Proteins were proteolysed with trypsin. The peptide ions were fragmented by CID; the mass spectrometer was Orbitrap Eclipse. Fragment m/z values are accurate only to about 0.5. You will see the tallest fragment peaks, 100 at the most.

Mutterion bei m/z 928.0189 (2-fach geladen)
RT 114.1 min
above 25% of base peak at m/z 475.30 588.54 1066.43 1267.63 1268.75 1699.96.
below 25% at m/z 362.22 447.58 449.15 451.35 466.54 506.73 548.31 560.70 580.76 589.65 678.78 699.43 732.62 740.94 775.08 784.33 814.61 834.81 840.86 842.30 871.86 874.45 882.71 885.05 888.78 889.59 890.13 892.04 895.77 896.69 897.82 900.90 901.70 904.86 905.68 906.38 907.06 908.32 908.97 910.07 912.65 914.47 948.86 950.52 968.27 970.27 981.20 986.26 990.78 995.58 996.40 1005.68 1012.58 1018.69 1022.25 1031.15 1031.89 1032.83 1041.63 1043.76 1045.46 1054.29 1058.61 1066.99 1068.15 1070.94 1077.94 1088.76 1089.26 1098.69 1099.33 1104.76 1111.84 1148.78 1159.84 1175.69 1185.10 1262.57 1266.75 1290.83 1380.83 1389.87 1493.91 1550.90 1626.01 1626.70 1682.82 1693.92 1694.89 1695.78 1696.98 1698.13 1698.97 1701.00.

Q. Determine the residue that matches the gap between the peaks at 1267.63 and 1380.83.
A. The gap equals 113.20 and corresponds to leucine or isoleucine (L/I), which has a residue mass of 113.08.

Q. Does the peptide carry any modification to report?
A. The answer is yes: a TMTpro tag on the N-terminus.

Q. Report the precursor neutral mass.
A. The calculation (m/z − 1.00728) × 2 returns 1854.023 Da.

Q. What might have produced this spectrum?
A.
* [+304.2071]-GLLPEDTFIVGYAR: 0.99

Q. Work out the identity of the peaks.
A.
y11 1267.63
b3 588.54
b2 475.30
y11 isotope 1268.75
y12 1380.83
b1 362.22
b9 1290.83
b6-NH3 912.65
y13 1493.91
y9 1041.63
b10 1389.87
b5 814.61
b7-H2O 1012.58
b8-H2O 1159.84
b3 isotope 589.65
y5-NH3 548.31

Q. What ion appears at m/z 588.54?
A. The signal at m/z 588.54 corresponds to b3, namely the first 3 residues (GLL), charge 1+.